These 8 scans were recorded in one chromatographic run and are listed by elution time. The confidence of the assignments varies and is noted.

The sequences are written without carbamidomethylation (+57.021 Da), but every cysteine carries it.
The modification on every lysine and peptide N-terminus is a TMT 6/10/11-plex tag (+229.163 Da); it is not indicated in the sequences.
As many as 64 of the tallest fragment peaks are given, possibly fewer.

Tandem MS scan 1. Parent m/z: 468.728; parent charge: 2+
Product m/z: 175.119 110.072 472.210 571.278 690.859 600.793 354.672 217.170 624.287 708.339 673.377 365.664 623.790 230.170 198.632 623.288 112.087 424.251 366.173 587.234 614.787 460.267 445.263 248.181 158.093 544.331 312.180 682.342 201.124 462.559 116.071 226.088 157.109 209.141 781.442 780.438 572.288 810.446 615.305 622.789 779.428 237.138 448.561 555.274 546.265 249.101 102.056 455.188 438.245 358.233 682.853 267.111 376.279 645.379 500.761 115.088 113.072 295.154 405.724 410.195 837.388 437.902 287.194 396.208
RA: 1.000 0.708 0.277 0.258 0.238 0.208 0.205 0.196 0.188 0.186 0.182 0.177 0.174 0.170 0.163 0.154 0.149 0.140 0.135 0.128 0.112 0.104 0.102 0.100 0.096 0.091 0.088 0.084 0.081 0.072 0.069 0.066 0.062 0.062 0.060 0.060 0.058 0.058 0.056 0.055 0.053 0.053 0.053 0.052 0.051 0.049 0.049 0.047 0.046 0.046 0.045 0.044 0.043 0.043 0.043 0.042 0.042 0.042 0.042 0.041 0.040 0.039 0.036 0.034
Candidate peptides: unknown

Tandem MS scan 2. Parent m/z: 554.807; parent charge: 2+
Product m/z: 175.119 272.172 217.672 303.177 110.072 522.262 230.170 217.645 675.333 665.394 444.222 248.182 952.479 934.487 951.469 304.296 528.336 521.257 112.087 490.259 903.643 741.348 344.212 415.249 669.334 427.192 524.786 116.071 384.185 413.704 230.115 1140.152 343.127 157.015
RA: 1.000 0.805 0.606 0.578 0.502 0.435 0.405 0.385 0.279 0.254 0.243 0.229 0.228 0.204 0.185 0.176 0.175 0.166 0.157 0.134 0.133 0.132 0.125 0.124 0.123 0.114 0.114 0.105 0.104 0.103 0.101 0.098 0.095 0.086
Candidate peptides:
1. NAIHPGDR: 0.70
Fragment ions: [(110.072, "H immonium"), (112.087, "R-NH3 immonium"), (175.119, "y1"), (230.170, "tag ion"), (344.212, "b1"), (415.249, "b2"), (427.192, "y4-NH3"), (444.222, "y4"), (528.336, "b3"), (665.394, "b4"), (934.487, "b7")]

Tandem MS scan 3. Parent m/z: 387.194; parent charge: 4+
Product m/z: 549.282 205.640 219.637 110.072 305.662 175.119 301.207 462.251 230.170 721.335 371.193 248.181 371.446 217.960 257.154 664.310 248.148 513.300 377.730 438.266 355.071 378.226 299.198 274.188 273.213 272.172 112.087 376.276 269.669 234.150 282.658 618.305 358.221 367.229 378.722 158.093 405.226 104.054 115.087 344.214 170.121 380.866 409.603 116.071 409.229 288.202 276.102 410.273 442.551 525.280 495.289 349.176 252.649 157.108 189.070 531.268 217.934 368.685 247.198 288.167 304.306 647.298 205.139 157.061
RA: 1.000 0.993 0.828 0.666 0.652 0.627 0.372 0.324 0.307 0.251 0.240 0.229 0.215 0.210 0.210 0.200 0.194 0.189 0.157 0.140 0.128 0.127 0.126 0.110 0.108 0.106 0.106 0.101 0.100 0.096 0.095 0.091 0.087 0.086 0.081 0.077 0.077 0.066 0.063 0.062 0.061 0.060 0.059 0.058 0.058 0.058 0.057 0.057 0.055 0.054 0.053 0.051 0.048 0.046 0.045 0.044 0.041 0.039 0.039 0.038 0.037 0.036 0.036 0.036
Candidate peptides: unidentified

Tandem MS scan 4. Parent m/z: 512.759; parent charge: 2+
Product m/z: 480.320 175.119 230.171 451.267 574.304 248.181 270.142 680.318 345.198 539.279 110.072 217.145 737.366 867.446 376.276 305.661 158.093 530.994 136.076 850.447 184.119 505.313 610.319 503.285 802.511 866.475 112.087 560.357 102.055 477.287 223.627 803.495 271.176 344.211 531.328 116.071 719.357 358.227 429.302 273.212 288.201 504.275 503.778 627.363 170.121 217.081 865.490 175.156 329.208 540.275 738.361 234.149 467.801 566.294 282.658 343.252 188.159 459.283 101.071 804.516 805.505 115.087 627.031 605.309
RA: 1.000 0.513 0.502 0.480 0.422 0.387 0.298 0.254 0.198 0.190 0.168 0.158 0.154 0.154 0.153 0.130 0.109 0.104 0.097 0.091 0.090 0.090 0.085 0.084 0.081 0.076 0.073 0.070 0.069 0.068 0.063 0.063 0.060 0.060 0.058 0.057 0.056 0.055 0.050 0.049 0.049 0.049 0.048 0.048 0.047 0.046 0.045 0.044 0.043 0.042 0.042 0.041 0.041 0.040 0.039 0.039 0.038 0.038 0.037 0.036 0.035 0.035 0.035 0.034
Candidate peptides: unidentified

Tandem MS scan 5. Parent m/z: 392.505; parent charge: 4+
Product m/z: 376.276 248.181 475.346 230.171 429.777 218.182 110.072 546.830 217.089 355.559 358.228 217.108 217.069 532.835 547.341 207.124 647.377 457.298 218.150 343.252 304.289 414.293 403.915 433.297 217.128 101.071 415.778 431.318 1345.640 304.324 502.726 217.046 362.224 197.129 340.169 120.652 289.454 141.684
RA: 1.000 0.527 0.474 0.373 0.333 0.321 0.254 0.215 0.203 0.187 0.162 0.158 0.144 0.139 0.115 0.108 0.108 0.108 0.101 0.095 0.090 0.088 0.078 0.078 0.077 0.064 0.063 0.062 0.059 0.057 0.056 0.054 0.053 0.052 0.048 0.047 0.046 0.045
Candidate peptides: no reliable match

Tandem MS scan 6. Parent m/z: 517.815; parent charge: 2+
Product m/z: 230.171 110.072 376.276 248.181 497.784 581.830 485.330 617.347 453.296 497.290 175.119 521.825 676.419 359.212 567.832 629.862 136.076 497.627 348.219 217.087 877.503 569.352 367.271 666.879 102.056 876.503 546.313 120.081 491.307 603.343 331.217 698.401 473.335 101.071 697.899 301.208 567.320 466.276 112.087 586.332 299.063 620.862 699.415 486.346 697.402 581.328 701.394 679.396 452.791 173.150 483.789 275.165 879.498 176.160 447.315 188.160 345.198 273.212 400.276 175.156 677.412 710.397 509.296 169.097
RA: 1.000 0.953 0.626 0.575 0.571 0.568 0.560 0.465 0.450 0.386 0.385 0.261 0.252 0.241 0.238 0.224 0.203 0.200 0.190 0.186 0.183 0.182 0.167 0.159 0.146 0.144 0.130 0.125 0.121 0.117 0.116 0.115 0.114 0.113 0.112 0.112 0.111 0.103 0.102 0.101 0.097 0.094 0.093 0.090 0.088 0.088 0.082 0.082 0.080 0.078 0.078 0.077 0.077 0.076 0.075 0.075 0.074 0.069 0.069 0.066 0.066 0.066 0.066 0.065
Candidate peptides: unknown

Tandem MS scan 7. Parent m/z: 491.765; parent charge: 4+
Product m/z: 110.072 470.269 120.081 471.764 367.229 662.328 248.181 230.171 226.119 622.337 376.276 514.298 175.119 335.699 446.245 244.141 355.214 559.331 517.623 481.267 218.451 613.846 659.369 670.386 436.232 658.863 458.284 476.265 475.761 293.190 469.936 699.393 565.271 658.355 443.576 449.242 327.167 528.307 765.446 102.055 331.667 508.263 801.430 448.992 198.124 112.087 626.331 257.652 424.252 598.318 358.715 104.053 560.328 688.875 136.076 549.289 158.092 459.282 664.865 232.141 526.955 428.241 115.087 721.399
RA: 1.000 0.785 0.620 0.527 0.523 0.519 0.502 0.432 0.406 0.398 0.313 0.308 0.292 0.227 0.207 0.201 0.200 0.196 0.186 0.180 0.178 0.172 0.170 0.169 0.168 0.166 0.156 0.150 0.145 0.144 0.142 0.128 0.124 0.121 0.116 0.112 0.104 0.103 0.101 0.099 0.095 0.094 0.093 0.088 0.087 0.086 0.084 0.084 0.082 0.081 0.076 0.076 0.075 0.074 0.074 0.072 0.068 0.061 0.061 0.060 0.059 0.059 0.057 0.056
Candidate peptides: unidentified

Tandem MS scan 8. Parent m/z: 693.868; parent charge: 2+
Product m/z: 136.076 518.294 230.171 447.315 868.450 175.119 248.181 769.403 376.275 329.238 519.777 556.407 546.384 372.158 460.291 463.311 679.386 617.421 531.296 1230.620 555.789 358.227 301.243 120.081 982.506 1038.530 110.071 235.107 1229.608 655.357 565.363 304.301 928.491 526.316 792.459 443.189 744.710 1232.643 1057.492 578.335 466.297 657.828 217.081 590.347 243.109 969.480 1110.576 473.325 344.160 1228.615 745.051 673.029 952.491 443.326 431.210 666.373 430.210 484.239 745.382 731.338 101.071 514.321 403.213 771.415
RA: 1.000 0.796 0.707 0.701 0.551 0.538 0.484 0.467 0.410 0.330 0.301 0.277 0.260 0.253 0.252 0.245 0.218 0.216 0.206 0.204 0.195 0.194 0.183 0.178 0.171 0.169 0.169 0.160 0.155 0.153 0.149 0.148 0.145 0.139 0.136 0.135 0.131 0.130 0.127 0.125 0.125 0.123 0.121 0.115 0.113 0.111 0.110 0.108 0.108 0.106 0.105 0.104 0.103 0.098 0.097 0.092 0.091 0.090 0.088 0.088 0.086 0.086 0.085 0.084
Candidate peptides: unidentified

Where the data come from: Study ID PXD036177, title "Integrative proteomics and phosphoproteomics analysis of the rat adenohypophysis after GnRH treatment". Species sampled: Rattus norvegicus. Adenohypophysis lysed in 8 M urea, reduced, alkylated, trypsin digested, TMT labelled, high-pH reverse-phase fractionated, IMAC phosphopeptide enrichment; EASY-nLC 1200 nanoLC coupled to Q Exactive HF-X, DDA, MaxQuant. Recorded for this sample: material: adenohypophysis; multiplexed conditions: negative control and GnRH (gonadorelin) treated. Protein cleavage by trypsin. Peptides were fragmented with HCD.